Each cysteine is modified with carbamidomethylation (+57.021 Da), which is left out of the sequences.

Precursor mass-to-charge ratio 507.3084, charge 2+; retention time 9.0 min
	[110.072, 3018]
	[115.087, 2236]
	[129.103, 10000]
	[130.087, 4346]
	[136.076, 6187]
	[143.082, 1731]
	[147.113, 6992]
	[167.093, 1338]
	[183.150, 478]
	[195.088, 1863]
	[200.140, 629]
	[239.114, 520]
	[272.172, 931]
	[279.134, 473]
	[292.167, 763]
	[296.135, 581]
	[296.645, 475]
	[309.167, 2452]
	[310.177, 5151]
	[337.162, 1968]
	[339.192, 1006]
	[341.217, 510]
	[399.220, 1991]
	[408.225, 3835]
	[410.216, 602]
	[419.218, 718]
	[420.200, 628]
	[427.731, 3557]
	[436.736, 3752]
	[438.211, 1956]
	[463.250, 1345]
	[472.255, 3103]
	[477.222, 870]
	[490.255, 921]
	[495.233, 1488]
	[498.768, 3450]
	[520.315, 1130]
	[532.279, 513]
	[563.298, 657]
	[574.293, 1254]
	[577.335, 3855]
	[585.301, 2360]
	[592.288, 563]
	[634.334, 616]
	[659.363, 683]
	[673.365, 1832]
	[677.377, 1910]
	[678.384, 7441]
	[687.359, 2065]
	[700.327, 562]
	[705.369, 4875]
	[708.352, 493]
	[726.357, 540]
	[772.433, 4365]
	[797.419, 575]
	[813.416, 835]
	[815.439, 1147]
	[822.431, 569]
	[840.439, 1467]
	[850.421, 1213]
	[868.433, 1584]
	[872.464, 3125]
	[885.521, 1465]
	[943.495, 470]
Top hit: KIVVSNTPR 0.90
Modified residues: none
Formula: C44H80N14O13
Precursor mass error: -0.7 ppm
Explained intensity: 8%
Bond coverage: 5 of 8
From protein: Stalled ribosome sensor GCN1 (gcn1, A0AC58G8S1)
Organism: Danio rerio
Observed mass: 1012.602 Da
Termini: one end was not made by the enzyme
Order taken from the database: S5-T7, P8-R9
Fragment assignments:
272.172	y2
279.134	y5-NH3^2
574.293	y5
673.365	y6
772.433	y7
885.521	y8

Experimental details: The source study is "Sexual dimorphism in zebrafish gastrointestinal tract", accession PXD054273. The material is from Danio rerio. Recorded for this sample: material: gastrointestinal tract. The protein sample was treated with trypsin for digestion. The measurements used Q Exactive HF as the mass spectrometer and HCD for fragmentation.